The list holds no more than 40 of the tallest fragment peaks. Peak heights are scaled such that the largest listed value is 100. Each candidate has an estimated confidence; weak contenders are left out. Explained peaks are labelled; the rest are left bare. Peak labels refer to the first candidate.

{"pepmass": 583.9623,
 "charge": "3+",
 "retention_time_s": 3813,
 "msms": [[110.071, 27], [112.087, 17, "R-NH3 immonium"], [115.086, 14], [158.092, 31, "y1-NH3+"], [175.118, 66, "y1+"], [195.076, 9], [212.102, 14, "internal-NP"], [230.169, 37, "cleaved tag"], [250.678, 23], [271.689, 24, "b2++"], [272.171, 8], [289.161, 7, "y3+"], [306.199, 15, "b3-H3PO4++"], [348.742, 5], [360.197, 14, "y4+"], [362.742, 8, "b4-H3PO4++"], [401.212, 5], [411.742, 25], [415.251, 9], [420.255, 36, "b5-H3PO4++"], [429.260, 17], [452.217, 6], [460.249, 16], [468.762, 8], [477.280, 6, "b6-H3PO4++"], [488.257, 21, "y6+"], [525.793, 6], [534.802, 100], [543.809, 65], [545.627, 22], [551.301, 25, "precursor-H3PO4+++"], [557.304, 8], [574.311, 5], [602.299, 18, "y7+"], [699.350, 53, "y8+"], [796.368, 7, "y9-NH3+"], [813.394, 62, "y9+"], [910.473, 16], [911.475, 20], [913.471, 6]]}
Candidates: {"[+229.1629]-RRS[+79.9663]LDNPNGAAGGR": 0.99}
Modifications: a TMT 6/10/11-plex tag on the N-terminus and phosphorylation on S3
Backbone bonds with an ion: 8 of 13
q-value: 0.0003
Protein match: Mitogen-activated protein kinase (CHLRE_13g607300v5, A0A2K3D1L5)
Position in protein: 401-414
Species: Chlamydomonas reinhardtii
Measured neutral mass: 1748.865 Da
Order not shown by the fragments: R1-R2, S3-D5, G9-A10

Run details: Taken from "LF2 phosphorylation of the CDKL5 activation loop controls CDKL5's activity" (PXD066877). The sample was taken from Chlamydomonas reinhardtii. Sample details: method: TMT 6-plex, Q Exactive Plus. Digestion: trypsin. Method used for fragmentation: HCD.